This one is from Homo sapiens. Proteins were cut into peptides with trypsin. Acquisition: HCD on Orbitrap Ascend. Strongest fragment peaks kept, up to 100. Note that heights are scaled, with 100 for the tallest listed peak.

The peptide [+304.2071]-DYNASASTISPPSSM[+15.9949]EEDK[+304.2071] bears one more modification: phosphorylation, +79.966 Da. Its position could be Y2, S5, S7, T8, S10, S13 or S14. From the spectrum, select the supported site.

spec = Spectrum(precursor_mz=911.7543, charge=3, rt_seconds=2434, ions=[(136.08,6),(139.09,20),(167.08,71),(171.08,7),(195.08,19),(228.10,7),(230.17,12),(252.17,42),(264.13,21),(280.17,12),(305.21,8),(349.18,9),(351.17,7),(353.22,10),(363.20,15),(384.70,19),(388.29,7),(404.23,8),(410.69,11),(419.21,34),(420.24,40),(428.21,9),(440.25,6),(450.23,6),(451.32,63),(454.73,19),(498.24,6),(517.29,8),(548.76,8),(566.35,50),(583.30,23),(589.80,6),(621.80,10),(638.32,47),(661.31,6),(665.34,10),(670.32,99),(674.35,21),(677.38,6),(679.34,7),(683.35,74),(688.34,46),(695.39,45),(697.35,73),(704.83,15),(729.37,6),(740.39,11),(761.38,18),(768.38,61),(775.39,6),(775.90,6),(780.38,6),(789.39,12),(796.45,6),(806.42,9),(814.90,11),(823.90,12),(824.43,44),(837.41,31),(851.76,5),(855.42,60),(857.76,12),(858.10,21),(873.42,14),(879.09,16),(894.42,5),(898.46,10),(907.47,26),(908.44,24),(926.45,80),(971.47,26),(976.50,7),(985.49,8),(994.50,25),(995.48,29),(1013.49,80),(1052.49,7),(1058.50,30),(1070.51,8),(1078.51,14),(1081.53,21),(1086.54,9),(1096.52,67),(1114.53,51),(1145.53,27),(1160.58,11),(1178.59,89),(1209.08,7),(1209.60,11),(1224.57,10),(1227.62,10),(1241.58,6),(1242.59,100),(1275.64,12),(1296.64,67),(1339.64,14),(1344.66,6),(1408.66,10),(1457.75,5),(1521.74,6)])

Localization to S10 is in line with b_8 at 1114.53 and b_9 at 1227.62; localization to T8 is not. S10 fits b_7 at 1013.49, b_8 at 1114.53 and b_9 at 1227.62; the alternative, S7, fails to. A modification at S10 accounts for y_9²⁺ at 670.32, y_7 at 1145.53 and y_8 at 1242.59, whereas one at S13 does not. S10 is the modified position, so the peptide reads [+304.2071]-DYNASASTIS[+79.9663]PPSSM[+15.9949]EEDK[+304.2071].

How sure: firm
Fragment assignments:
imm. Y	136.08
whole tag	305.21
b_1	420.24
y_1	451.32
y_2	566.35
b_2	583.30
y_8-CH4SO²⁺	589.80
y_8²⁺	621.80
y_9-CH4SO²⁺	638.32
y_9-H2O²⁺	661.31
y_9²⁺	670.32
y_3-H2O	677.38
b_3-H2O	679.34
y_3	695.39
b_3	697.35
y_10-H3PO4²⁺	704.83
a_4	740.39
y_11-H3PO4²⁺	761.38
b_4	768.38
y_4-H2O	806.42
y_4	824.43
b_5-H2O	837.41
b_5	855.42
p-H3PO4³⁺	879.09
a_6	898.46
y_5-CH4SO	907.47
b_6-H2O	908.44
b_6	926.45
y_5	971.47
a_7	985.49
y_6-CH4SO	994.50
b_7-H2O	995.48
b_7	1013.49
y_6	1058.50
y_7-CH4SO	1081.53
a_8	1086.54
b_8-H2O	1096.52
b_8	1114.53
y_7	1145.53
y_8-CH4SO	1178.59
b_9-H2O	1209.60
y_8-H2O	1224.57
b_9	1227.62
y_8	1242.59
y_9-CH4SO	1275.64
b_10-H3PO4	1296.64
y_9	1339.64
y_10-H3PO4	1408.66
y_11-H3PO4	1521.74